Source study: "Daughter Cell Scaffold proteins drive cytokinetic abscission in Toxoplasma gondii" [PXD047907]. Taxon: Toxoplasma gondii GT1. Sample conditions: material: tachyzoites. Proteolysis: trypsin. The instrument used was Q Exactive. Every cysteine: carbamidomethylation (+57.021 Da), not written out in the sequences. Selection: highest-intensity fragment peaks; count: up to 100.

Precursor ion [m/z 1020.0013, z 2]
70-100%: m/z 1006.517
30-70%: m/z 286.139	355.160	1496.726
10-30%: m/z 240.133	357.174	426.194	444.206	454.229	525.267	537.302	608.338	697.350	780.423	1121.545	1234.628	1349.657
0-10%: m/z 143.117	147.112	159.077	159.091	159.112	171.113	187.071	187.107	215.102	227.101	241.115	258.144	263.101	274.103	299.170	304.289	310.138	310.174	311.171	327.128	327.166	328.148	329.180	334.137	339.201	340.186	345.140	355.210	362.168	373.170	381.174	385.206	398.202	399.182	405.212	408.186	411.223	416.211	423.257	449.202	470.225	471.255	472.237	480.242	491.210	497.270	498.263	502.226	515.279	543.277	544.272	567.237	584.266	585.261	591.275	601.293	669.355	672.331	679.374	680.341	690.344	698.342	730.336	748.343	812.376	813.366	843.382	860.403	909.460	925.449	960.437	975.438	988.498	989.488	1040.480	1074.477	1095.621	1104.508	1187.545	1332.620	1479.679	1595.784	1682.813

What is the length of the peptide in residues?
Its length is 19 residues.

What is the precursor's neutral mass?
In daltons, 2037.988, from (m/z − 1.00728) × 2.

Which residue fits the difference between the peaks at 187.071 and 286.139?
Spacing 99.068 -> valine (V), residue mass 99.068.

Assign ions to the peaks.
* 143.117 = VA-CO internal
* 147.112 = y1
* 159.077 = a2
* 159.112 = SV-CO internal
* 171.113 = VA internal
* 187.071 = b2
* 187.107 = SV internal
* 215.102 = DV internal
* 227.101 = PE internal
* 258.144 = a3
* 263.101 = FD internal
* 286.139 = b3
* 299.170 = ANL internal
* 310.138 = PET-H2O internal
* 310.174 = y2
* 328.148 = PET internal
* 329.180 = a4
* 357.174 = b4
* 362.168 = VFD internal
* 373.170 = DVAS internal
* 405.212 = ASVF internal
* 416.211 = a5
* 423.257 = y3
* 426.194 = b5-H2O
* 444.206 = b5
* 449.202 = SVFD internal
* 470.225 = PETAA internal
* 491.210 = FDLD internal
* 515.279 = a6
* 525.267 = b6-H2O
* 537.302 = y4
* 543.277 = b6
* 584.266 = PETAAN internal
* 608.338 = y5
* 672.331 = b7-H2O
* 679.374 = y6
* 690.344 = b7
* 780.423 = y7
* 909.460 = y8
* 988.498 = y9-H2O
* 989.488 = y9-NH3
* 1006.517 = y9
* 1104.508 = y10-NH3
* 1121.545 = y10
* 1234.628 = y11
* 1332.620 = y12-NH3
* 1349.657 = y12
* 1479.679 = y13-NH3
* 1496.726 = y13
* 1595.784 = y14
* 1682.813 = y15

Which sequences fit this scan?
{"ADVASVFDLDPETAANLYK": "99%"}

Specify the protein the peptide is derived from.
Putative Hit family protein involved in cell-cycle regulation (TGGT1_243580, A0A125YTN5), residues 183 to 201.

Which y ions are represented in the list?
y1, y2, y3, y4, y5, y6, y7, y8, y9, y10, y11, y12, y13, y14 and y15.